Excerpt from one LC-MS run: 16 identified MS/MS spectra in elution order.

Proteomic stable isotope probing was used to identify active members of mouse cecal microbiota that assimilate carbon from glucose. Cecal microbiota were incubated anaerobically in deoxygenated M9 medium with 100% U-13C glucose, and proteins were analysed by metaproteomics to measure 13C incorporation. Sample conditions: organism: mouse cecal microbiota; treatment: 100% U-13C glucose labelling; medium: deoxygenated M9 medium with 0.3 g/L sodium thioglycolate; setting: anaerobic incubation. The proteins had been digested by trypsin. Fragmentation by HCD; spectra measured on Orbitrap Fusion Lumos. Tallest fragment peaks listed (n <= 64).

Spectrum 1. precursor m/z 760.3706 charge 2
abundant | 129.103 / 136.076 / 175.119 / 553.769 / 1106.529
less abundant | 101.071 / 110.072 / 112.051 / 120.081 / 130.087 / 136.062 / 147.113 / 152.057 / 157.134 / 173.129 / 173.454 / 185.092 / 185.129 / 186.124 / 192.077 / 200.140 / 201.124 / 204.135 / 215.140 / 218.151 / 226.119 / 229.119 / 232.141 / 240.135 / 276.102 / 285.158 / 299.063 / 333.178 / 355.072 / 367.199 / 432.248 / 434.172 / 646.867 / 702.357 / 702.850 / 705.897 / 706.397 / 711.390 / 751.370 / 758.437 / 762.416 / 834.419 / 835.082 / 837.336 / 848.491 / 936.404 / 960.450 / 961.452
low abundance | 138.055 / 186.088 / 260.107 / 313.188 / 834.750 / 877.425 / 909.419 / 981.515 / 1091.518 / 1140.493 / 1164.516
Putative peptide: KGGIEVVSC(cam)PTC(cam)GR (90%)
Formula: C61H106N20O21S2 | Error: -1.1 ppm | Precursor neutral mass: 1518.727 Da
Peaks accounted for: 175.12 [y1], 186.12 [b2], 226.12 [b3-NH3], 232.14 [y2], 751.37 [prec-H2O^2], 837.34 [y7], 936.40 [y8], 1164.52 [y10]

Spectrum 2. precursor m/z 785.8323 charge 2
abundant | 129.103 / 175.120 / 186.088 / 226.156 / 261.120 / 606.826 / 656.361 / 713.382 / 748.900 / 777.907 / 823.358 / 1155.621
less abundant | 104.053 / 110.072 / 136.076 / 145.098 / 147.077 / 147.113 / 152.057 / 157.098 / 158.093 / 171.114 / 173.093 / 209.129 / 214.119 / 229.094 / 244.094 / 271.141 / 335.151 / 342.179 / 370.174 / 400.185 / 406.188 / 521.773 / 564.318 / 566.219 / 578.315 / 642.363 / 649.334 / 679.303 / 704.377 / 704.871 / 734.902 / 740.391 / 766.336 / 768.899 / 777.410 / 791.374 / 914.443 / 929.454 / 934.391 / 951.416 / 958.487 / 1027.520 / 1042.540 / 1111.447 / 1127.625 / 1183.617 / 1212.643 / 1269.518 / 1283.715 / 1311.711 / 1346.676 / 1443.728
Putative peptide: LGMGTC(cam)QGSLC(cam)AC(cam)R (99%)
Formula: C59H103N21O21S4 | Error: -1.3 ppm | Precursor neutral mass: 1569.650 Da
Peaks accounted for: 104.05 [imm(M)], 158.09 [y1-NH3], 171.11 [b2], 175.12 [y1], 335.15 [y2], 406.19 [y3], 566.22 [y4], 679.30 [y5], 766.34 [y6], 823.36 [y7], 934.39 [y8-NH3], 951.42 [y8], 1111.45 [y9], 1269.52 [y11]

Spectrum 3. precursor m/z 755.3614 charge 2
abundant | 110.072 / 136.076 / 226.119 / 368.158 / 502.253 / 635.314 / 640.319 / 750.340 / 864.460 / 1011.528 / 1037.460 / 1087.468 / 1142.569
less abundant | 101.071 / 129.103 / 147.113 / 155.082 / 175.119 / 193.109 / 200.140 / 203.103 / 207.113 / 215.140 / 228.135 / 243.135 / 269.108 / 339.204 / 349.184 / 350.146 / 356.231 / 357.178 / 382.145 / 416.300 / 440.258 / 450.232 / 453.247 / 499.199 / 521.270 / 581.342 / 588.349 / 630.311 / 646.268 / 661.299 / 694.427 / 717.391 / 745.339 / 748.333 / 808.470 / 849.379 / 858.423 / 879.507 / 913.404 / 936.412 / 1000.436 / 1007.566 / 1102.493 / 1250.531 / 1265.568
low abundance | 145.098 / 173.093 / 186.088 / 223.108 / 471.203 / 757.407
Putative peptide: TEHMFFEGDRIK (99%)
Formula: C67H100N18O20S | Error: +0.0 ppm | Precursor neutral mass: 1508.708 Da
Peaks accounted for: 110.07 [imm(H)], 129.10 [y1-H2O], 147.11 [y1], 203.10 [a2], 350.15 [b3-H2O], 368.16 [b3], 416.30 [y3], 471.20 [a4], 499.20 [b4], 588.35 [y5], 640.32 [y10^2], 646.27 [b5], 717.39 [y6], 864.46 [y7], 1011.53 [y8], 1142.57 [y9], 1250.53 [b10]
Probably mixed in: IENITSTSPEMER, charge 2, m/z 753.86; its peaks: 175.12 [y1], 243.14 [b2], 357.18 [b3], 661.30 [y5], 748.33 [y6], 849.38 [y7], 936.41 [y8], 1037.46 [y9]

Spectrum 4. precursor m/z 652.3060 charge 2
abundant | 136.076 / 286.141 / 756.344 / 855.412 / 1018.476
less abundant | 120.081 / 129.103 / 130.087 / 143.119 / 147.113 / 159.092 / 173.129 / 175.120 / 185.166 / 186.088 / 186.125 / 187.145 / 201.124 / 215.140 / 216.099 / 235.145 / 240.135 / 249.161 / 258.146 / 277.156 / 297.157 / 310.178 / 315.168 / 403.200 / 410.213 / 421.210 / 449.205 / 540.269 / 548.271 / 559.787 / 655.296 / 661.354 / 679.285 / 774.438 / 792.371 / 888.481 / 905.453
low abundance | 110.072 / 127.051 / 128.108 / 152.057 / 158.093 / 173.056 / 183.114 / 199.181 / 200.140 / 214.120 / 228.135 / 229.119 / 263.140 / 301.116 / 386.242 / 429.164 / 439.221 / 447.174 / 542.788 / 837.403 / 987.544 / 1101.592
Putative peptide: GDLYVTDTEYK (99%)
Formula: C58H86N12O22 | Error: -0.4 ppm | Precursor neutral mass: 1302.597 Da
Peaks accounted for: 129.10 [y1-H2O], 130.09 [y1-NH3], 136.08 [imm(Y)], 147.11 [y1], 173.06 [b2], 229.12 [internal DL], 235.15 [internal YV-CO], 249.16 [internal LY-CO], 258.15 [a3], 263.14 [internal YV], 277.16 [internal LY], 286.14 [b3], 310.18 [y2], 421.21 [y3-H2O], 439.22 [y3], 447.17 [internal TDTE], 449.21 [b4], 540.27 [y4], 548.27 [b5], 655.30 [y5], 756.34 [y6], 837.40 [y7-H2O], 855.41 [y7], 1018.48 [y8]
Probably mixed in: VTNVNILNTADK, charge 2, m/z 651.36; its peaks: 201.12 [b2], 315.17 [b3], 661.35 [y6], 774.44 [y7], 888.48 [y8], 1101.59 [y10]

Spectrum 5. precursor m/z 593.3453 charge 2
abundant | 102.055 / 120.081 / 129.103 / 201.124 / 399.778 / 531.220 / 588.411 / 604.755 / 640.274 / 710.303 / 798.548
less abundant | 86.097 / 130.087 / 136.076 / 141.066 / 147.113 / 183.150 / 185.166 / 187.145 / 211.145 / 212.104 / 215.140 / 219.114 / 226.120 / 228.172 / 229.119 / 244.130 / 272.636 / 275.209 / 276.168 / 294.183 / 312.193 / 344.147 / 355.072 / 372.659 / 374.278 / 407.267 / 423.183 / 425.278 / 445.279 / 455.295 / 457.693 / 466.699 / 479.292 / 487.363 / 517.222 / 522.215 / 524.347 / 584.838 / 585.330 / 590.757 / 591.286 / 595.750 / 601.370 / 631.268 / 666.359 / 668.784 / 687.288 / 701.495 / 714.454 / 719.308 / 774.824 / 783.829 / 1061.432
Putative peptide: DLDKLGVGLQK (99%)
Formula: C52H92N14O17 | Error: -0.4 ppm | Precursor neutral mass: 1184.676 Da
Peaks accounted for: 86.10 [imm(L/I)], 129.10 [y1-H2O], 130.09 [y1-NH3], 147.11 [y1], 201.12 [a2], 229.12 [b2], 344.15 [b3], 445.28 [y4], 479.29 [y9^2], 584.84 [prec-NH3^2], 585.33 [b5], 601.37 [y6], 714.45 [y7]
Probably mixed in: YRDHDGTSEFAGTEPLTIVKK, charge 4, m/z 591.80; its peaks: 275.21 [y2], 374.28 [y3], 487.36 [y4], 588.41 [y5], 687.29 [b5], 701.50 [y6], 798.55 [y7], 1061.43 [b9]

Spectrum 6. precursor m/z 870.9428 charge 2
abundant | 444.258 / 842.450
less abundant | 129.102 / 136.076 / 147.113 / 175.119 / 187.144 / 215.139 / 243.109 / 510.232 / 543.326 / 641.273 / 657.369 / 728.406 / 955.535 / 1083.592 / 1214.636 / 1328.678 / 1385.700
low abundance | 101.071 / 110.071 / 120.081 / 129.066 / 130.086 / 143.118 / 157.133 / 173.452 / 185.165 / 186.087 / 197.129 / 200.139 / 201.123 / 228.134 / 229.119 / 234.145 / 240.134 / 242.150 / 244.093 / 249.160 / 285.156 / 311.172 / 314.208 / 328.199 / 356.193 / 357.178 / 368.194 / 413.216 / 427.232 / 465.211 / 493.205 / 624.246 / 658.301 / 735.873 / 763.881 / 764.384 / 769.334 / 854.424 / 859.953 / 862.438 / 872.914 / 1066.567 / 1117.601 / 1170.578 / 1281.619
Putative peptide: TLVEQSSWGKDYLSK (90%)
Formula: C78H121N19O26 | Error: -1.1 ppm | Precursor neutral mass: 1739.871 Da
Peaks accounted for: 101.07 [imm(Q)], 129.10 [y1-H2O], 130.09 [y1-NH3], 136.08 [imm(Y)], 147.11 [y1], 187.14 [a2], 197.13 [b2-H2O], 215.14 [b2], 234.15 [y2], 314.21 [b3], 763.88 [y13^2], 764.38 [y13^2 M+1], 862.44 [prec-NH3^2], 1170.58 [y10], 1281.62 [y11-NH3]

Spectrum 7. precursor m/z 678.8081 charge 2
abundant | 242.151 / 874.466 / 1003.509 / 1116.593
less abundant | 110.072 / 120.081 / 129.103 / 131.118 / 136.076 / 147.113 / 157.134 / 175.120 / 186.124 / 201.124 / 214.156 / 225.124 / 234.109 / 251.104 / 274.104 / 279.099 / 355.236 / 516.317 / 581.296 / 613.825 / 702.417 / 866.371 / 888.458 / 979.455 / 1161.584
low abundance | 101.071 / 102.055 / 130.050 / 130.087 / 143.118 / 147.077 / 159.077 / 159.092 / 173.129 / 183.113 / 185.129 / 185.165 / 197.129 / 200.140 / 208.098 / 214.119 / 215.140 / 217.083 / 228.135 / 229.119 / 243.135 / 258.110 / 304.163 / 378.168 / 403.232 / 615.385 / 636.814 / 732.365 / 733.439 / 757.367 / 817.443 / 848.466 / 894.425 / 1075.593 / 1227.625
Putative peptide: DYVLSC(cam)DLESR (90%)
Formula: C56H89N15O22S | Error: -0.8 ppm | Precursor neutral mass: 1355.602 Da
Peaks accounted for: 102.06 [imm(E)], 136.08 [imm(Y)], 175.12 [y1], 251.10 [a2], 279.10 [b2], 378.17 [b3], 866.37 [y7], 979.46 [y8]

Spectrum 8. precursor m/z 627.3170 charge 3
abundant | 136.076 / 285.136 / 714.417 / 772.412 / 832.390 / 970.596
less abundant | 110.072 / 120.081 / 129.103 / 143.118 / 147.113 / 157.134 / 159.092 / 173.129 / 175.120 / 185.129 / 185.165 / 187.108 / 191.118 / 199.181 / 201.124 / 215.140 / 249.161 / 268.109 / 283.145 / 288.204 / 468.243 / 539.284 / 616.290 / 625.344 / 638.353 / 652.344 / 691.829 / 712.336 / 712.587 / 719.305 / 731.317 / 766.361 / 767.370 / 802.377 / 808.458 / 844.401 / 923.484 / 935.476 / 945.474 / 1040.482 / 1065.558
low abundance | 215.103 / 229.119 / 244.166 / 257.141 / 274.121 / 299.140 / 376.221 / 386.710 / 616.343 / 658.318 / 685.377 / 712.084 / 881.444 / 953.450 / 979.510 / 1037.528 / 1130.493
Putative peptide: LC(cam)DKSDIIYFGNLGHK (90%)
Formula: C84H130N22O25S | Error: -0.3 ppm | Precursor neutral mass: 1878.929 Da
Peaks accounted for: 110.07 [imm(H)], 120.08 [imm(F)], 129.10 [y1-H2O], 136.08 [imm(Y)], 147.11 [y1], 274.12 [b2], 386.71 [y7^2], 468.24 [y8^2], 625.34 [y6], 719.31 [b6], 772.41 [y7], 832.39 [b7], 935.48 [y8], 945.47 [b8]
Probably mixed in: DVSWDYVNTR, charge 2, m/z 627.79; its peaks: 175.12 [y1], 215.10 [b2], 652.34 [y5], 767.37 [y6], 953.45 [y7], 1040.48 [y8]

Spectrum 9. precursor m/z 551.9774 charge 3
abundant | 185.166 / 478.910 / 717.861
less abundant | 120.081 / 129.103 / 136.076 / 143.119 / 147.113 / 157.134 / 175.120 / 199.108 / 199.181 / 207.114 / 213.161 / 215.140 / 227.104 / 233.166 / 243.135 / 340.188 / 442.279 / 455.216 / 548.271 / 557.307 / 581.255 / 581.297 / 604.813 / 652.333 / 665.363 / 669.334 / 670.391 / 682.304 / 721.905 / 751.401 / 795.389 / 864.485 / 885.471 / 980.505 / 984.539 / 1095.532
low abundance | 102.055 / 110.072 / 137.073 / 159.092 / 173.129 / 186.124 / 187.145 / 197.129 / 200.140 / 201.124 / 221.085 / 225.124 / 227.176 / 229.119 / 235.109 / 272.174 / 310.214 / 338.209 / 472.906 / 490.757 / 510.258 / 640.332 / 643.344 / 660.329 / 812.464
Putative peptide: KAIDNTLEVIDAVPR (90%)
Formula: C72H124N20O24 | Error: +0.4 ppm | Precursor neutral mass: 1652.910 Da
Peaks accounted for: 102.06 [imm(E)], 175.12 [y1], 186.12 [y3^2], 200.14 [b2], 272.17 [y2], 442.28 [y4], 557.31 [y5], 643.34 [b6], 670.39 [y6], 885.47 [b8], 984.54 [b9]

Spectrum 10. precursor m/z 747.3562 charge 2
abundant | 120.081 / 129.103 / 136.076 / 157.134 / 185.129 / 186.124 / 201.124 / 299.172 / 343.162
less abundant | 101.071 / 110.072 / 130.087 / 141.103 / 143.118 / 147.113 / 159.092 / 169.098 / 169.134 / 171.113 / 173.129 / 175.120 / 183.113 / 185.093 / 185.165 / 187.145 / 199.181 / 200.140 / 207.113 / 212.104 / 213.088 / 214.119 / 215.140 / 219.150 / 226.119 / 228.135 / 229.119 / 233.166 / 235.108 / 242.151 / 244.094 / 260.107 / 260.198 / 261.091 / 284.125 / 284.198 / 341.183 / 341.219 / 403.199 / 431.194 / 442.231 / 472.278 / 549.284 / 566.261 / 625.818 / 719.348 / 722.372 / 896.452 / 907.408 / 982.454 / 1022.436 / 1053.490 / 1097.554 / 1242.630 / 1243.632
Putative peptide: AVTSIDGMTADWAR (90%)
Formula: C63H100N18O22S | Error: -0.1 ppm | Precursor neutral mass: 1492.698 Da
Peaks accounted for: 143.12 [a2], 159.09 [imm(W)], 171.11 [b2], 175.12 [y1], 341.18 [b4-H2O], 472.28 [b5], 719.35 [y6], 907.41 [y8], 1022.44 [y9]
Probably mixed in: DINVAMESYPDLK, charge 2, m/z 747.86; its peaks: 147.11 [y1], 229.12 [b2], 260.20 [y2], 343.16 [b3], 442.23 [b4], 722.37 [y6], 982.45 [y8], 1053.49 [y9]

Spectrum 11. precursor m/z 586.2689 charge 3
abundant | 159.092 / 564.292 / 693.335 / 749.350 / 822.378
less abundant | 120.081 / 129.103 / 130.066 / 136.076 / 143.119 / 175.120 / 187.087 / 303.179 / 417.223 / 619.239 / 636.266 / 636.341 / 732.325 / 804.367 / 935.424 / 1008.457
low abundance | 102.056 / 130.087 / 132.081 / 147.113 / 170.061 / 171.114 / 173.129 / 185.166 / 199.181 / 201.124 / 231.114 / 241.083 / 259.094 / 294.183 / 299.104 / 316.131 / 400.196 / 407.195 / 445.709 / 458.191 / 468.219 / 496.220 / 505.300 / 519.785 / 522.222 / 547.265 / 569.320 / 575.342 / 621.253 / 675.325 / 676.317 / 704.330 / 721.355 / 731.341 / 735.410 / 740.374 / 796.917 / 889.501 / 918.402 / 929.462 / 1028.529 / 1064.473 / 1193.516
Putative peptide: KYDDNLWEEFNGAR (99%)
Formula: C78H109N21O26 | Error: -0.2 ppm | Precursor neutral mass: 1755.785 Da
Peaks accounted for: 102.06 [imm(E)], 120.08 [imm(F)], 136.08 [imm(Y)], 159.09 [imm(W)], 175.12 [y1], 241.08 [internal EE-H2O], 259.09 [internal EE], 303.18 [y3], 316.13 [internal WE], 400.20 [y4-NH3], 407.20 [b3], 417.22 [y4], 458.19 [internal DDNL], 468.22 [b7^2], 496.22 [y8-NH3^2], 522.22 [b4], 547.27 [y5-NH3], 564.29 [y5], 619.24 [b5-NH3], 636.27 [b5], 675.33 [y6-H2O], 693.34 [y6], 721.36 [a6], 731.34 [b6-H2O], 732.33 [b6-NH3], 749.35 [b6], 804.37 [y7-H2O], 822.38 [y7], 918.40 [b7-NH3], 935.42 [b7], 1008.46 [y8], 1064.47 [b8], 1193.52 [b9]

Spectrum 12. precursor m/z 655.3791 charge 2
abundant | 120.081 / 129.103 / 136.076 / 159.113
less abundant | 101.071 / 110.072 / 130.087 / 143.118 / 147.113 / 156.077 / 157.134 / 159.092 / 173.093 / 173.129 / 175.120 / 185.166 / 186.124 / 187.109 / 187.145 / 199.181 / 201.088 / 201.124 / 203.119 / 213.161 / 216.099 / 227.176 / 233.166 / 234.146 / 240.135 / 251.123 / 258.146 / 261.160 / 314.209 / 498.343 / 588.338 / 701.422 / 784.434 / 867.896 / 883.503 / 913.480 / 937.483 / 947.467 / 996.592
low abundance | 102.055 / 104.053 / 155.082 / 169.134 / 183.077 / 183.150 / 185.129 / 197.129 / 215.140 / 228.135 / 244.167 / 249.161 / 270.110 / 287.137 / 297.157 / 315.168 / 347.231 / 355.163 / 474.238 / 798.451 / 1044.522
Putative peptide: GKEFFQIILSK (90%)
Formula: C63H100N14O16 | Error: -0.4 ppm | Precursor neutral mass: 1308.744 Da
Peaks accounted for: 101.07 [imm(Q)], 102.06 [imm(E)], 120.08 [imm(F)], 129.10 [y1-H2O], 130.09 [y1-NH3], 147.11 [y1], 186.12 [b2], 234.15 [y2], 297.16 [b3-H2O], 315.17 [b3], 347.23 [y3]

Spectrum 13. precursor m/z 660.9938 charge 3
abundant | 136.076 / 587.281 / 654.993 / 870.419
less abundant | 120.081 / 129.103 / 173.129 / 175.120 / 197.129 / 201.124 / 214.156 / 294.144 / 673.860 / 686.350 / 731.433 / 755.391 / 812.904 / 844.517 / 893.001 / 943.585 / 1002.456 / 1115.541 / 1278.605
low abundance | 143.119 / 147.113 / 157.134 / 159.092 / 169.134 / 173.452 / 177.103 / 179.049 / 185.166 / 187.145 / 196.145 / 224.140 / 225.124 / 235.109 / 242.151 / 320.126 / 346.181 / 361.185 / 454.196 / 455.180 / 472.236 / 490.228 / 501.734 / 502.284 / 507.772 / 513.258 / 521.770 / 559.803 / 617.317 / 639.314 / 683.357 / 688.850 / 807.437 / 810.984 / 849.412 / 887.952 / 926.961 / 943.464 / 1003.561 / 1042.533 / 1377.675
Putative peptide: QLDDYIDRLYVPEADR (99%)
Formula: C87H133N23O30 | Error: +0.4 ppm | Precursor neutral mass: 1979.960 Da
Peaks accounted for: 136.08 [imm(Y)], 169.13 [internal VP-CO], 175.12 [y1], 197.13 [internal VP], 214.16 [a2], 224.14 [b2-H2O], 225.12 [b2-NH3], 242.15 [b2], 294.14 [y5^2], 361.19 [y3], 454.20 [b4-H2O], 455.18 [b4-NH3], 490.23 [y4], 501.73 [b8-NH3^2], 559.80 [y9^2], 587.28 [y5], 617.32 [y10^2], 639.31 [b10-H2O^2], 654.99 [prec-H2O^3], 673.86 [y11^2], 686.35 [y6], 688.85 [b11-H2O^2], 755.39 [y12^2], 812.90 [y13^2], 849.41 [y7], 870.42 [y14^2], 926.96 [y15^2], 1002.46 [b8-NH3], 1115.54 [b9-NH3], 1278.61 [b10-NH3], 1377.68 [b11-NH3]

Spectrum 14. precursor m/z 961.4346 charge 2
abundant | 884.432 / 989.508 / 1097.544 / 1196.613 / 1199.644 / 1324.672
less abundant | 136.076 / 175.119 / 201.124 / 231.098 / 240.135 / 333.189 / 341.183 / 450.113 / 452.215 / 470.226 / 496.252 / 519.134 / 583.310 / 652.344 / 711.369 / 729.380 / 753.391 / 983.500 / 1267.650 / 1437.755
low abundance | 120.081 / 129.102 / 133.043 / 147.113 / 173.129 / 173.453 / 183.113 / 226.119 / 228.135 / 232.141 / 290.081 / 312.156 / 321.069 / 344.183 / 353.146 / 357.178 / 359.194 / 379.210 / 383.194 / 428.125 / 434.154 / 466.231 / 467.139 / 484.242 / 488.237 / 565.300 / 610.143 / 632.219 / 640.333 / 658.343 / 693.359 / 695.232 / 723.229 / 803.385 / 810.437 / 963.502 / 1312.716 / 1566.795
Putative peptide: C(cam)EC(cam)C(cam)LPIPGEEVVGFR (90%)
Formula: C81H128N22O26S3 | Error: +0.7 ppm | Precursor neutral mass: 1920.855 Da
Peaks accounted for: 120.08 [imm(F)], 133.04 [a1], 175.12 [y1], 290.08 [b2], 379.21 [y3], 434.15 [internal C(cam)C(cam)L], 450.11 [b3], 610.14 [b4], 695.23 [a5], 723.23 [b5], 989.51 [y9], 1199.64 [y11]

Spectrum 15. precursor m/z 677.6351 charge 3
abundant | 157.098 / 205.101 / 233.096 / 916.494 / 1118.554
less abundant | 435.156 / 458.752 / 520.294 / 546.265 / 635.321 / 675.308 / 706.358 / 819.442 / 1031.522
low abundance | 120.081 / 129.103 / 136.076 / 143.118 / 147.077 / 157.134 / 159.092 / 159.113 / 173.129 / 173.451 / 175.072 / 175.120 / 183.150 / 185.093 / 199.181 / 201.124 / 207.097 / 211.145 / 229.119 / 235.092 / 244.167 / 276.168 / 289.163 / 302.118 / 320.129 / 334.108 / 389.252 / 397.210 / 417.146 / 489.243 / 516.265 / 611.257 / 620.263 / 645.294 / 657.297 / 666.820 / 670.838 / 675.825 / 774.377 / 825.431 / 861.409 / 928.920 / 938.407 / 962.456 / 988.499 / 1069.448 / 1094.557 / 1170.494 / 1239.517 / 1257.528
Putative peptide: SSDVMRDFMTSVEGAENR (90%)
Formula: C81H131N25O32S2 | Error: +0.1 ppm | Precursor neutral mass: 2029.883 Da
Peaks accounted for: 120.08 [imm(F)], 147.08 [a2], 175.07 [b2], 175.12 [y1], 289.16 [y2], 489.24 [y4], 546.27 [y5], 620.26 [b11-H2O^2], 657.30 [y6-H2O], 675.31 [y6], 774.38 [y7], 861.41 [y8], 928.92 [y16^2], 938.41 [b8], 962.46 [y9], 1069.45 [b9], 1170.49 [b10], 1239.52 [b11-H2O], 1257.53 [b11]

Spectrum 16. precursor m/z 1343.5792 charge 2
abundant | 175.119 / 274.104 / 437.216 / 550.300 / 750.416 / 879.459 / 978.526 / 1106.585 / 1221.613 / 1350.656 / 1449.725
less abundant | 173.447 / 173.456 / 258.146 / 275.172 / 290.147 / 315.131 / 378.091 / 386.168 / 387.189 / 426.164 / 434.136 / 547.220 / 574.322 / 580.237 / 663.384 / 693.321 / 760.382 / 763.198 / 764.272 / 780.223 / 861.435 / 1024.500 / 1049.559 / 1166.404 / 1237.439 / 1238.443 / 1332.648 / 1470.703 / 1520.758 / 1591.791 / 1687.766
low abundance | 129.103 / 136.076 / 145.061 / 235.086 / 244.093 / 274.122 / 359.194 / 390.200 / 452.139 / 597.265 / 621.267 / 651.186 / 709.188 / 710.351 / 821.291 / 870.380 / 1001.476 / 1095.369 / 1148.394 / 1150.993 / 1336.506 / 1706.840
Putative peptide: SGEIC(cam)GC(cam)GC(cam)NAAVEDGAVESLIFDR (99%)
Formula: C108H172N32O42S3 | Error: -1.1 ppm | Precursor neutral mass: 2685.144 Da
Peaks accounted for: 145.06 [b2], 175.12 [y1], 244.09 [internal DGA], 274.10 [b3], 274.12 [internal IC(cam)], 290.15 [y2], 359.19 [a4], 378.09 [internal C(cam)GC(cam)], 387.19 [b4], 437.22 [y3], 547.22 [b5], 550.30 [y4], 663.38 [y5], 750.42 [y6], 764.27 [b7], 821.29 [b8], 879.46 [y7], 978.53 [y8], 1049.56 [y9], 1095.37 [b10], 1106.59 [y10], 1148.39 [b11-H2O], 1166.40 [b11], 1221.61 [y11], 1237.44 [b12], 1238.44 [b12 M+1], 1332.65 [y12-H2O], 1336.51 [b13], 1350.66 [y12], 1449.73 [y13], 1520.76 [y14], 1591.79 [y15]